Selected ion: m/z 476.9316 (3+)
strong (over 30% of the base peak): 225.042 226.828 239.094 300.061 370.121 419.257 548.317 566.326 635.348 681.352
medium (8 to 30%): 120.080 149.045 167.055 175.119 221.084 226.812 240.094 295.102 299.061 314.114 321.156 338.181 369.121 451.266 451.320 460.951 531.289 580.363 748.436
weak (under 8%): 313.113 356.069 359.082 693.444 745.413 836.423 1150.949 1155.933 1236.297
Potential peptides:
* [TMTpro]-NFDLSPLYR, very high
Modified residues: a TMTpro tag on the N-terminus
Mass error: -0.3 ppm
Explained intensity: 46%
Bond coverage: 8 of 8
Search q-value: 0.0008
Ion assignments: 681.352 [b3]; 548.317 [y4]; 419.257 [b1]; 635.348 [y5]; 566.326 [b2]; 120.080 [imm(F)]; 451.266 [y3]; 338.181 [y2]; 175.119 [y1]; 748.436 [y6]; 321.156 [y2-NH3]; 531.289 [y4-NH3]

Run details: Enzyme used for proteolysis: trypsin. Instrument for these spectra: Orbitrap Fusion Lumos.